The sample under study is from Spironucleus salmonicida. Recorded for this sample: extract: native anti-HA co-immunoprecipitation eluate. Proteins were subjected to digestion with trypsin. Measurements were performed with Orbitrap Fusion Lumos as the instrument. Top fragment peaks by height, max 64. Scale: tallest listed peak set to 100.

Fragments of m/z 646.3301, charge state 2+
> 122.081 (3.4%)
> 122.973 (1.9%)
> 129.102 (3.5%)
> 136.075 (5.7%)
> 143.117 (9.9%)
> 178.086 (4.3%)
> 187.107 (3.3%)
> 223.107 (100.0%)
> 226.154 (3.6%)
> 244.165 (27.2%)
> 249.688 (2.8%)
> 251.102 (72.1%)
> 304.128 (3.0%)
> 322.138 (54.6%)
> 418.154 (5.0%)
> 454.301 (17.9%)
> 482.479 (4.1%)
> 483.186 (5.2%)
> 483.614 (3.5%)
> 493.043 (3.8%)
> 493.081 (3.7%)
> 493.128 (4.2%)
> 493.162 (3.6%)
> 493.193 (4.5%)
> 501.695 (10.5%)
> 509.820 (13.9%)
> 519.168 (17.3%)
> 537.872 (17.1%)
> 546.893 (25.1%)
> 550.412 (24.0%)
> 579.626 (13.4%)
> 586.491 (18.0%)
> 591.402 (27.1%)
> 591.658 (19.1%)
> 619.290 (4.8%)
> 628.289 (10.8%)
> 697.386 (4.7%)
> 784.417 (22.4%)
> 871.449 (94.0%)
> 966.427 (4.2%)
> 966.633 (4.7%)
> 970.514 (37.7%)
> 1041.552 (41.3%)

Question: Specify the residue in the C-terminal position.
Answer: Residue: lysine (K).

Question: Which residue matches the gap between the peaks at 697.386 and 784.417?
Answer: Measured gap 87.031 versus residue mass 87.032: a match to serine (S).

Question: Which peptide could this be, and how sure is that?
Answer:
#1 SYAVSSENPLPK | near certain, 99%

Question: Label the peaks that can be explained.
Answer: 244.165 y2; 454.301 y4; 697.386 y6; 784.417 y7; 871.449 y8; 970.514 y9; 1041.552 y10; 251.102 b2; 322.138 b3; 129.102 y1-H2O; 226.154 y2-H2O; 304.128 b3-H2O; 223.107 a2; 187.107 internal VS; 418.154 internal SSEN; 136.075 imm Y

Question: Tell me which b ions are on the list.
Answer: b2 and b3.

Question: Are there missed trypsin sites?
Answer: Missed cleavages: none.

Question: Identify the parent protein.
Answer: Cilia- and flagella-associated protein 91 (SS50377_13247, V6LPY8), residues 310 to 321.